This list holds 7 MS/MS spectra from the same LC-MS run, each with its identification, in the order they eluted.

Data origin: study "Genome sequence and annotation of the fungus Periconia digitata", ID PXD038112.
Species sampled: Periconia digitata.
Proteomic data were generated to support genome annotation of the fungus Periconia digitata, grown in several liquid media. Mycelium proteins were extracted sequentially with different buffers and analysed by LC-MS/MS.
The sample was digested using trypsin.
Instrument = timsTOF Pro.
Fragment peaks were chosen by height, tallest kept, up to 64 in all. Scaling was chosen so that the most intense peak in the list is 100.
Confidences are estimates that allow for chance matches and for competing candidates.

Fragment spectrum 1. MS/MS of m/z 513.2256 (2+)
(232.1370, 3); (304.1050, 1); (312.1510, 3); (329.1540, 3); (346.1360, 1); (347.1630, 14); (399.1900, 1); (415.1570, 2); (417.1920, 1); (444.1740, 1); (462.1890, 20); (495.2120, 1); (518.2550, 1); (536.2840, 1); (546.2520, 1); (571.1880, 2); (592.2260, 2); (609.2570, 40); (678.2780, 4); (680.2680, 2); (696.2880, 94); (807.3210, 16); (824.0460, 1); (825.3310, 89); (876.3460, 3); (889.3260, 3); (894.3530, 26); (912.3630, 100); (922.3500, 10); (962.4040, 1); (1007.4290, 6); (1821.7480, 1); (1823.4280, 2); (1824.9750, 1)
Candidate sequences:
#1 LSESFDN(deam)GR: 0.98
Elemental formula: C42H64N12O18 | Calculated monoisotopic mass: 1024.4462 Da | Protein match: Translation initiation factor 5A-like N-terminal domain-containing protein (PDIGIT_LOCUS13997, A0A9W4UTE0) | Protein positions: 484-492 | Species: Periconia digitata
Fragment matches:
(232.1370, 3) [y2]; (304.1050, 1) [?]; (312.1510, 3) [b3-H2O]; (329.1540, 3) [y3-H2O]; (346.1360, 1) [?]; (347.1630, 14) [y3]; (399.1900, 1) [b4-H2O]; (415.1570, 2) [?]; (417.1920, 1) [b4]; (444.1740, 1) [y4-H2O]; (462.1890, 20) [y4]; (495.2120, 1) [?]; (518.2550, 1) [?]; (536.2840, 1) [?]; (546.2520, 1) [b5-H2O]; (571.1880, 2) [?]; (592.2260, 2) [y5-NH3]; (609.2570, 40) [y5]; (678.2780, 4) [y6-H2O]; (680.2680, 2) [?]; (696.2880, 94) [y6]; (807.3210, 16) [y7-H2O]; (824.0460, 1) [?]; (825.3310, 89) [y7]; (876.3460, 3) [?]; (889.3260, 3) [?]; (894.3530, 26) [y8-H2O]; (912.3630, 100) [y8]; (922.3500, 10) [?]; (962.4040, 1) [?]; (1007.4290, 6) [?]; (1821.7480, 1) [?]; (1823.4280, 2) [?]; (1824.9750, 1) [?]

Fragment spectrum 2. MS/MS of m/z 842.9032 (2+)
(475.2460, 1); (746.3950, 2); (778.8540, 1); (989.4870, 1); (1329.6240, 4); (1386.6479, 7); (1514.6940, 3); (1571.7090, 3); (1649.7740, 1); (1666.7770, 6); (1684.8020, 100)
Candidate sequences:
#1 LGQGPQDNESALEQAK: 0.90
Elemental formula: C69H113N21O28 | Calculated monoisotopic mass: 1683.8064 Da | Protein match: DNA damage-responsive protein 48 (PDIGIT_LOCUS15059, A0A9W4UU29) | Protein positions: 68-83 | Species: Periconia digitata | Cleavage: one end was not made by the enzyme
Fragment matches:
(475.2460, 1) [y4]; (746.3950, 2) [y7]; (778.8540, 1) [?]; (989.4870, 1) [y9]; (1329.6240, 4) [y12]; (1386.6479, 7) [y13]; (1514.6940, 3) [y14]; (1571.7090, 3) [y15]; (1649.7740, 1) [?]; (1666.7770, 6) [?]; (1684.8020, 100) [precursor]

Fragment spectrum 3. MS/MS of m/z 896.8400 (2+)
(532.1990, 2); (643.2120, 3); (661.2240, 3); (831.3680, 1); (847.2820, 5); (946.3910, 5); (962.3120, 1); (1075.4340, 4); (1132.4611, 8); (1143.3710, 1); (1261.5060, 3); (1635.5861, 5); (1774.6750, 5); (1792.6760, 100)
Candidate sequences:
#1 SAEDEEGEDDDEDLPK: 0.90
Elemental formula: C70H105N17O38 | Calculated monoisotopic mass: 1791.6806 Da | Protein match: Kinase (PDIGIT_LOCUS1936, A0A9W4XHN9) | Protein positions: 278-293 | Species: Periconia digitata | Cleavage: one end was not made by the enzyme
Fragment matches:
(532.1990, 2) [?]; (643.2120, 3) [b6-H2O]; (661.2240, 3) [b6]; (831.3680, 1) [y7]; (847.2820, 5) [b8]; (946.3910, 5) [y8]; (962.3120, 1) [b9]; (1075.4340, 4) [y9]; (1132.4611, 8) [y10]; (1143.3710, 1) [?]; (1261.5060, 3) [y11]; (1635.5861, 5) [?]; (1774.6750, 5) [?]; (1792.6760, 100) [precursor]

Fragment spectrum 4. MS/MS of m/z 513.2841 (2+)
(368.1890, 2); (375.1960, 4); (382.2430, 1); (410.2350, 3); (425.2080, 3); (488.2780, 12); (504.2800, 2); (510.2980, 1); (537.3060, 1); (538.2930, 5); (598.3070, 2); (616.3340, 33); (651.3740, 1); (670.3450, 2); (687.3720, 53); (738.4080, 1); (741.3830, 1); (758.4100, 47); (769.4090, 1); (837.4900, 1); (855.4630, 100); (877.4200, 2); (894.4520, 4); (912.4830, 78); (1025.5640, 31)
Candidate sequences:
#1 IGPAAQLAER: 0.99
Elemental formula: C44H76N14O14 | Calculated monoisotopic mass: 1024.5665 Da | Protein match: Mannitol-1-phosphate 5-dehydrogenase (PDIGIT_LOCUS10693, A0A9W4XR37) | Protein positions: 312-321 | Species: Periconia digitata | Cleavage: one end was not made by the enzyme
Fragment matches:
(368.1890, 2) [PAAQ internal]; (375.1960, 4) [y3]; (382.2430, 1) [a5]; (410.2350, 3) [b5]; (425.2080, 3) [?]; (488.2780, 12) [y4]; (504.2800, 2) [precursor-H2O 2+]; (510.2980, 1) [a6]; (537.3060, 1) [?]; (538.2930, 5) [b6]; (598.3070, 2) [?]; (616.3340, 33) [y5]; (651.3740, 1) [b7]; (670.3450, 2) [y6-NH3]; (687.3720, 53) [y6]; (738.4080, 1) [?]; (741.3830, 1) [y7-NH3]; (758.4100, 47) [y7]; (769.4090, 1) [?]; (837.4900, 1) [?]; (855.4630, 100) [y8]; (877.4200, 2) [?]; (894.4520, 4) [?]; (912.4830, 78) [y9]; (1025.5640, 31) [precursor]

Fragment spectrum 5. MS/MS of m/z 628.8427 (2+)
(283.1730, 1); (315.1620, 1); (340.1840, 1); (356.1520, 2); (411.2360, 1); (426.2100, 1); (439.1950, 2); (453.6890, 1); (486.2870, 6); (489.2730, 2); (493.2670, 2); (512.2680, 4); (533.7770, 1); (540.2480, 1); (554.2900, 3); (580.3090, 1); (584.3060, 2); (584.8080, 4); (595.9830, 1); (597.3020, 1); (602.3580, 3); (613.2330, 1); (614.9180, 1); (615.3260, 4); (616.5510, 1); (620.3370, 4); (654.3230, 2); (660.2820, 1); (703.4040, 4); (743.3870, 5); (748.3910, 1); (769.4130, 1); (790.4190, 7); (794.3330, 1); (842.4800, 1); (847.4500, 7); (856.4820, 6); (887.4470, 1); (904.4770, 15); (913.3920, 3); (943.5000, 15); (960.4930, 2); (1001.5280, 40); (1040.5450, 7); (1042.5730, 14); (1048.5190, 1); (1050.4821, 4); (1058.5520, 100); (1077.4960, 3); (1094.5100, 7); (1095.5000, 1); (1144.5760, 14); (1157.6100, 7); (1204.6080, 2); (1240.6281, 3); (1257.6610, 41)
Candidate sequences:
#1 VVGPGGSTINSIR: 0.99
Elemental formula: C53H93N17O18 | Calculated monoisotopic mass: 1255.6884 Da | Protein match: K Homology domain-containing protein (PDIGIT_LOCUS5230, A0A9W4XKT4) | Protein positions: 1258-1270 | Species: Periconia digitata | Cleavage: one end was not made by the enzyme
Fragment matches:
(283.1730, 1) [?]; (315.1620, 1) [INS internal]; (340.1840, 1) [?]; (356.1520, 2) [?]; (411.2360, 1) [?]; (426.2100, 1) [?]; (439.1950, 2) [?]; (453.6890, 1) [?]; (486.2870, 6) [?]; (489.2730, 2) [y4]; (493.2670, 2) [?]; (512.2680, 4) [?]; (533.7770, 1) [?]; (540.2480, 1) [?]; (554.2900, 3) [b7]; (580.3090, 1) [?]; (584.3060, 2) [?]; (584.8080, 4) [?]; (595.9830, 1) [?]; (597.3020, 1) [?]; (602.3580, 3) [y5]; (613.2330, 1) [?]; (614.9180, 1) [?]; (615.3260, 4) [?]; (616.5510, 1) [?]; (620.3370, 4) [precursor-NH3 2+]; (654.3230, 2) [?]; (660.2820, 1) [?]; (703.4040, 4) [y6]; (743.3870, 5) [?]; (748.3910, 1) [?]; (769.4130, 1) [?]; (790.4190, 7) [?]; (794.3330, 1) [?]; (842.4800, 1) [?]; (847.4500, 7) [y8]; (856.4820, 6) [?]; (887.4470, 1) [y9-NH3]; (904.4770, 15) [y9]; (913.3920, 3) [?]; (943.5000, 15) [?]; (960.4930, 2) [?]; (1001.5280, 40) [y10]; (1040.5450, 7) [y11-H2O]; (1042.5730, 14) [?]; (1048.5190, 1) [?]; (1050.4821, 4) [?]; (1058.5520, 100) [y11]; (1077.4960, 3) [?]; (1094.5100, 7) [?]; (1095.5000, 1) [?]; (1144.5760, 14) [?]; (1157.6100, 7) [y12]; (1204.6080, 2) [?]; (1240.6281, 3) [?]; (1257.6610, 41) [?]

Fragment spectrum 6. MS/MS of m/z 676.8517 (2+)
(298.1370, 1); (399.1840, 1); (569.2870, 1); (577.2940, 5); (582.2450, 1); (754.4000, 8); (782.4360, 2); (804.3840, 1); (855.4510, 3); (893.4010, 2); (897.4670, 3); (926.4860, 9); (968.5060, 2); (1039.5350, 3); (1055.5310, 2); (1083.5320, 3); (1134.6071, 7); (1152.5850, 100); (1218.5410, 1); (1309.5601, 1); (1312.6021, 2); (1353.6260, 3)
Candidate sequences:
#1 TVPEATPNPDALK: 0.90
Elemental formula: C59H97N15O21 | Calculated monoisotopic mass: 1351.6983 Da | Protein match: Scaffold protein Nfu/NifU N-terminal domain-containing protein (PDIGIT_LOCUS1634, A0A9W4U281) | Protein positions: 97-109 | Species: Periconia digitata | Cleavage: one end was not made by the enzyme
Fragment matches:
(298.1370, 1) [PEA internal]; (399.1840, 1) [PEAT internal]; (569.2870, 1) [?]; (577.2940, 5) [?]; (582.2450, 1) [?]; (754.4000, 8) [y7]; (782.4360, 2) [?]; (804.3840, 1) [?]; (855.4510, 3) [y8]; (893.4010, 2) [?]; (897.4670, 3) [?]; (926.4860, 9) [y9]; (968.5060, 2) [?]; (1039.5350, 3) [?]; (1055.5310, 2) [y10]; (1083.5320, 3) [?]; (1134.6071, 7) [?]; (1152.5850, 100) [y11]; (1218.5410, 1) [?]; (1309.5601, 1) [?]; (1312.6021, 2) [?]; (1353.6260, 3) [?]

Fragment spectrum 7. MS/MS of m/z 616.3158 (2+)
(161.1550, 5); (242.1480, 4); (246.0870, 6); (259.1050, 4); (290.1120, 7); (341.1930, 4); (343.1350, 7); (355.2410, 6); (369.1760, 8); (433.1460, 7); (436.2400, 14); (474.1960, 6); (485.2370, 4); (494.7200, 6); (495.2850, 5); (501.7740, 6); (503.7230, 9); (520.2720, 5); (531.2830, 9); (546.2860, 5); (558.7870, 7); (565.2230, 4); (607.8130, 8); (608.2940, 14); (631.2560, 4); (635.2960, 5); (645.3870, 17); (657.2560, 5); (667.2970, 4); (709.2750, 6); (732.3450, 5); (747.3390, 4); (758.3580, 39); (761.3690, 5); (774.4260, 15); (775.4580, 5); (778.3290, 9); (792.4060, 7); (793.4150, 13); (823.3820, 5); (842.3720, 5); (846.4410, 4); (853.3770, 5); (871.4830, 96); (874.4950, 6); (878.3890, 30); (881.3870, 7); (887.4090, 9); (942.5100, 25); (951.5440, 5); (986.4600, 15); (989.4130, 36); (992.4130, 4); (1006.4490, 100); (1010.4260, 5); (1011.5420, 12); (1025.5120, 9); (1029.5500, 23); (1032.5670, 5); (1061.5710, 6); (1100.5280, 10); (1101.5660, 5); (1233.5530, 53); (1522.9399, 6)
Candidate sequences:
#1 MASAPEGLSLQK: 0.85
#2 something else: 0.15
Elemental formula: C52H90N14O18S | Calculated monoisotopic mass: 1230.6278 Da | Protein match: 2,3-bisphosphoglycerate-independent phosphoglycerate mutase (PDIGIT_LOCUS12049, A0A9W4XPI4) | Protein positions: 538-549 | Species: Periconia digitata | Cleavage: one end was not made by the enzyme
Fragment matches:
(161.1550, 5) [?]; (242.1480, 4) [?]; (246.0870, 6) [?]; (259.1050, 4) [?]; (290.1120, 7) [b3]; (341.1930, 4) [?]; (343.1350, 7) [b4-H2O]; (355.2410, 6) [?]; (369.1760, 8) [?]; (433.1460, 7) [?]; (436.2400, 14) [y8 2+]; (474.1960, 6) [?]; (485.2370, 4) [?]; (494.7200, 6) [?]; (495.2850, 5) [?]; (501.7740, 6) [?]; (503.7230, 9) [?]; (520.2720, 5) [?]; (531.2830, 9) [?]; (546.2860, 5) [?]; (558.7870, 7) [?]; (565.2230, 4) [?]; (607.8130, 8) [precursor-NH3 2+]; (608.2940, 14) [?]; (631.2560, 4) [?]; (635.2960, 5) [?]; (645.3870, 17) [y6]; (657.2560, 5) [?]; (667.2970, 4) [?]; (709.2750, 6) [?]; (732.3450, 5) [?]; (747.3390, 4) [?]; (758.3580, 39) [?]; (761.3690, 5) [?]; (774.4260, 15) [y7]; (775.4580, 5) [?]; (778.3290, 9) [?]; (792.4060, 7) [?]; (793.4150, 13) [?]; (823.3820, 5) [?]; (842.3720, 5) [?]; (846.4410, 4) [?]; (853.3770, 5) [?]; (871.4830, 96) [y8]; (874.4950, 6) [?]; (878.3890, 30) [?]; (881.3870, 7) [?]; (887.4090, 9) [?]; (942.5100, 25) [y9]; (951.5440, 5) [?]; (986.4600, 15) [?]; (989.4130, 36) [?]; (992.4130, 4) [?]; (1006.4490, 100) [?]; (1010.4260, 5) [?]; (1011.5420, 12) [y10-H2O]; (1025.5120, 9) [?]; (1029.5500, 23) [y10]; (1032.5670, 5) [?]; (1061.5710, 6) [?]; (1100.5280, 10) [?]; (1101.5660, 5) [?]; (1233.5530, 53) [?]; (1522.9399, 6) [?]